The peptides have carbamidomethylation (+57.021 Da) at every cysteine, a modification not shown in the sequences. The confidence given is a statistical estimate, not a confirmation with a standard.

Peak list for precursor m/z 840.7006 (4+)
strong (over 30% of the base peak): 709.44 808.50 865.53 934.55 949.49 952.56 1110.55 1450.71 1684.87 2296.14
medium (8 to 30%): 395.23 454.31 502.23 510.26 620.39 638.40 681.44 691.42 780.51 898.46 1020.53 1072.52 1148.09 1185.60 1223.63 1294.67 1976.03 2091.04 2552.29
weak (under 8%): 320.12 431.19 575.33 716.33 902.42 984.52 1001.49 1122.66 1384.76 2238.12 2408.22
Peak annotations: 395.23: y3 +FTK, 510.26: y4 +D, 898.46: y7 +QFI, 1110.55: y9 +PD, 1223.63: y10 +L, 1294.67: y11 +A, 1684.87: y15, 1976.03: y17 +YK, 2091.04: y18 +D, 2238.12: y19 +F, 1148.09: y20^2 +G, 2408.22: y21 +L, 2552.29: y23 +GS, 454.31: b4, 638.40: b6 +PS, 709.44: b7 +A, 808.50: b8 +V, 865.53: b9 +G, 952.56: b10 +S, 1122.66: b12 +LG, 1384.76: b14 +FD, 620.39: b6-H2O, 691.42: b7-H2O, 934.55: b10-H2O, 681.44: a7, 780.51: a8, 320.12: internal GFD, 575.33: internal PGHVAL, 716.33: internal PDQFID
First choice: RIIAPSAVGSLGFDYKPGHVALPDQFIDFTK
P(correct): 0.99
Other possibilities: none close
Molecular formula: C157H239N39O43
Theoretical neutral mass: 3358.7714 Da
Matched intensity: 77%
Bond coverage: 17 of 30
Source protein: Purine nucleoside phosphorylase (NVIE_017220, A0A060HR46)
Protein positions: 82-112
Precursor neutral mass: 3358.773 Da
Order not fixed by the main ion series: R1-A4, P5-S6, Y15-K16, P17-V20, P23-D24, Q25-I27, F29-K31

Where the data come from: Organism(s): Nitrososphaera viennensis EN76. Recorded for this sample: strain: EN76; material: cells; treatment: copper limitation (TETA chelator); time: 13 days; extract: TRIzol protein extract. The protease used was trypsin. Instrument: Q Exactive Plus. Multiply charged fragments may be listed at their singly charged m/z, since the data were charge-deconvoluted.